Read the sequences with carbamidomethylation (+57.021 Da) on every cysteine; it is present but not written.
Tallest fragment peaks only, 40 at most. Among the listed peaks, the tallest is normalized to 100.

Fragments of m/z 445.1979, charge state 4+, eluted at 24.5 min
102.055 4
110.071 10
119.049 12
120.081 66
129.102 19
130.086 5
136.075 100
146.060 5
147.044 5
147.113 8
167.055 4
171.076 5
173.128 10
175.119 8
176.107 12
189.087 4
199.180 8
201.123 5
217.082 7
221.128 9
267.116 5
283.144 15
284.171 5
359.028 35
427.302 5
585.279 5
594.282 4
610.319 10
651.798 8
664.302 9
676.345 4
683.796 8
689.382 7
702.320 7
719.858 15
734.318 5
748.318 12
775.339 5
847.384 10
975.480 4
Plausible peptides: {"YFTDEM[Oxidation]KVNW[Trp->Kynurenin]CHK": 0.75, "another sequence or form": 0.25}
Measured neutral mass: 1776.762 Da
Fragment matches:
102.055 4 imm(E)
110.071 10 imm(H)
119.049 12 none
120.081 66 imm(F)
129.102 19 y(1)-18
130.086 5 y(1)-17
136.075 100 imm(Y)
146.060 5 none
147.044 5 none
147.113 8 y(1)
167.055 4 none
171.076 5 none
173.128 10 none
175.119 8 none
176.107 12 none
189.087 4 int. TD-28
199.180 8 none
201.123 5 none
217.082 7 int. TD
221.128 9 none
267.116 5 none
283.144 15 a(2)
284.171 5 y(2)
359.028 35 none
427.302 5 none
585.279 5 none
594.282 4 none
610.319 10 none
651.798 8 y(10)-64^2
664.302 9 none
676.345 4 none
683.796 8 y(10)^2
689.382 7 none
702.320 7 y(11)-64^2
719.858 15 none
734.318 5 y(11)^2
748.318 12 y(5)
775.339 5 none
847.384 10 y(6)
975.480 4 y(7)

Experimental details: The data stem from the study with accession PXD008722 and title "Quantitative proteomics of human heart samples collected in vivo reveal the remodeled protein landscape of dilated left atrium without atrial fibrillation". Sample origin: Homo sapiens. Digestion of the proteins employed trypsin. Recorded with HCD fragmentation (instrument: Q Exactive).